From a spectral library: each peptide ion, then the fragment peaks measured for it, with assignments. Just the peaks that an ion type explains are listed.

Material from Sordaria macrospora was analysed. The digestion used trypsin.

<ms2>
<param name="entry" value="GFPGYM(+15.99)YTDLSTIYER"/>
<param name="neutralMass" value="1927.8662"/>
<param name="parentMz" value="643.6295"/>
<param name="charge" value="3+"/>
<mz_values>136.074 155.082 158.093 175.119 177.102 187.144 201.124 205.097 215.140 217.081 304.161 311.105 318.144 380.144 450.199 465.180 467.225 540.769 580.310 628.244 681.358 751.363 768.388 881.463 996.493 1097.537 1260.600</mz_values>
<intensity_values>42 10 3 32 72 12 14 6 4 5 6 3 10 3 8 32 100 4 46 8 58 4 95 12 27 7 7</intensity_values>
<assignment>"immonium Y" "internal PG" "y1-NH3+" "y1+" "a2+" "internal TI-CO" "internal LS" "b2+" "internal TI" "internal TD" "y2+" "internal YM(+15.99)" "internal PGY" "internal YTD" "y3-NH3+" "internal PGYM(+15.99)" "y3+" "y9-NH3++" "y4+" "internal PGYM(+15.99)Y" "y5+" "y6-NH3+" "y6+" "y7+" "y8+" "y9+" "y10+"</assignment>
</ms2>
Conf.: 99%

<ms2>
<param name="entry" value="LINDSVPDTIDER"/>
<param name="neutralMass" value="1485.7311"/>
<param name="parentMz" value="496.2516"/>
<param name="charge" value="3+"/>
<mz_values>158.092 175.119 185.092 187.145 199.181 213.087 215.139 217.083 227.176 228.135 230.077 284.124 287.136 296.124 299.098 302.134 304.162 312.156 314.134 317.109 341.219 343.160 402.162 414.199 416.177 419.188 423.203 430.194 456.245 515.284 525.265 526.252 532.274 542.245 543.277 624.334 625.313 633.323 730.333 748.347 827.388 845.401</mz_values>
<intensity_values>2 18 11 6 32 30 2 1 13 4 19 5 4 4 40 1 100 1 12 17 6 8 2 15 4 35 33 6 9 1 8 4 15 9 11 4 1 70 14 55 34 85</intensity_values>
<assignment>"y1-NH3+" "y1+" "internal PD-CO" "internal TI-CO" "a2+" "internal PD" "internal TI" "internal DT" "b2+" "internal IN" "internal ND" "internal DSV-H2O" "y2-NH3+" "internal PDT-H2O" "internal NDS-H2O" "internal DSV" "y2+" "internal VPD" "internal PDT" "internal NDS" "b3+" "internal IND" "y3-NH3+" "y7-H2O++" "internal NDSV" "y3+" "y7++" "internal INDS" "b4+" "a5+" "b5-H2O+" "b5-NH3+" "y4+" "internal PDTID" "b5+" "b6-H2O+" "b6-NH3+" "y5+" "y6-H2O+" "y6+" "y7-H2O+" "y7+"</assignment>
</ms2>
Conf.: 99%

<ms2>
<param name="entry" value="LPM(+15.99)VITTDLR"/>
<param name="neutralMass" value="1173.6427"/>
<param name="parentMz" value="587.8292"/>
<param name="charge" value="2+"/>
<mz_values>86.097 175.119 183.149 187.144 201.123 211.144 215.140 217.101 219.116 229.117 245.095 247.111 271.177 288.203 294.181 344.164 358.179 360.195 393.249 403.230 429.252 431.213 450.762 457.248 482.760 499.288 504.279 506.332 531.287 542.334 555.832 558.294 570.334 605.325 718.410 817.479 887.451 900.514 964.515 1061.570</mz_values>
<intensity_values>28 9 13 4 2 8 1 2 9 1 28 3 3 100 4 18 6 4 4 1 10 1 2 17 2 21 8 2 59 3 14 1 5 38 52 63 3 31 21 1</intensity_values>
<assignment>"immonium L/I" "y1+" "a2+" "internal IT-CO" "internal DL-CO" "b2+" "internal IT" "internal PM(+15.99)-CO" "internal M(+15.99)V-CO" "internal DL" "internal PM(+15.99)" "internal M(+15.99)V" "y2-NH3+" "y2+" "b3-CH4SO+" "internal PM(+15.99)V" "b3+" "internal M(+15.99)VI" "b4-CH4SO+" "y3+" "a4+" "internal ITTD" "y8-CH4SO++" "b4+" "y8++" "y9-CH4SO++" "y4+" "b5-CH4SO+" "y9++" "a5+" "prec-CH4SO++" "internal PM(+15.99)VIT" "b5+" "y5+" "y6+" "y7+" "b8+" "y8-CH4SO+" "y8+" "y9+"</assignment>
</ms2>
Conf.: 99%

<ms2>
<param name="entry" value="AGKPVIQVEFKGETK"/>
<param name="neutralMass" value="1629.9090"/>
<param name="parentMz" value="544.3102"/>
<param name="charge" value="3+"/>
<mz_values>120.078 129.066 129.102 130.086 147.112 169.133 186.124 197.128 230.150 242.149 248.160 257.161 276.170 310.212 325.225 341.219 347.716 354.211 355.195 359.194 416.217 434.224 438.270 453.281 462.237 524.281 524.772 533.283 537.340 562.320 566.366 589.824 639.357 694.422 709.386 793.493 820.424 838.426 919.485 922.538 937.498 1047.546 1048.535 1065.565 1178.644 1277.706 1356.737 1374.760</mz_values>
<intensity_values>2 2 100 6 9 23 29 29 11 6 17 4 3 10 1 1 3 1 1 1 1 13 10 8 1 1 1 1 4 7 14 5 2 11 18 3 7 29 3 2 31 1 8 16 22 1 4 35</intensity_values>
<assignment>"b3-H2O++" "b2+" "y1-H2O+" "y1-NH3+" "y1+" "internal PV-CO" "internal GK" "internal PV" "y2-H2O+" "internal IQ" "y2+" "b3+" "internal FK" "internal PVI" "internal KPV" "internal VIQ" "b7++" "b4+" "y6++" "y3-H2O+" "y4-H2O+" "y4+" "internal PVIQ" "b5+" "internal EFKG" "y9-H2O++" "y9-NH3++" "y9++" "internal PVIQV" "y5+" "b6+" "y10++" "y11++" "b7+" "y6+" "b8+" "y7-H2O+" "y7+" "y8-H2O+" "b9+" "y8+" "y9-H2O+" "y9-NH3+" "y9+" "y10+" "y11+" "y12-H2O+" "y12+"</assignment>
</ms2>
Conf.: 99%